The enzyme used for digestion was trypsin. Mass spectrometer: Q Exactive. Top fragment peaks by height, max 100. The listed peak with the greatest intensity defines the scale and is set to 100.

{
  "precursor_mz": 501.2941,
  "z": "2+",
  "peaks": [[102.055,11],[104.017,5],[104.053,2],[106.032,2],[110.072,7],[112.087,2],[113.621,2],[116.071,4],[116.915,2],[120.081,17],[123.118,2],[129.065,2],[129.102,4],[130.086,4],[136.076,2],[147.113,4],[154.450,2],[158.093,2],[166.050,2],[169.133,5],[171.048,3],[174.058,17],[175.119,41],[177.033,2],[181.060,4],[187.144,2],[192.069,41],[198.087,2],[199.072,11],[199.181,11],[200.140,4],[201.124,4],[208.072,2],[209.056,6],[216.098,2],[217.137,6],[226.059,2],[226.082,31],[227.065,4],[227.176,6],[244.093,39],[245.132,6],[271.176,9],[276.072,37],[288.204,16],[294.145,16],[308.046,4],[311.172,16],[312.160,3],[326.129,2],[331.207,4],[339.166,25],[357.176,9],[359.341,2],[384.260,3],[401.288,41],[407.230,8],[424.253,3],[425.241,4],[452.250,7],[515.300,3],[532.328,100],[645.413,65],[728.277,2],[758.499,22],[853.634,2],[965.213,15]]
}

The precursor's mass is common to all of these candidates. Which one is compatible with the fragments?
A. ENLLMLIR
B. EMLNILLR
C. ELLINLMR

It's A: ENLLMLIR.

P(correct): 99%
Interpreted peaks: 102.055 a(1), 104.053 immonium M, 112.087 immonium R-17, 158.093 y(1)-17, 175.119 y(1), 199.181 int(LL-28), 216.098 a(2), 217.137 int(LM-28), 226.082 b(2)-18, 227.065 b(2)-17, 227.176 int(LL), 244.093 b(2), 245.132 int(LM), 271.176 y(2)-17, 288.204 y(2), 339.166 b(3)-18, 357.176 b(3), 384.260 y(3)-17, 401.288 y(3), 452.250 b(4)-18, 515.300 y(4)-17, 532.328 y(4), 645.413 y(5), 758.499 y(6)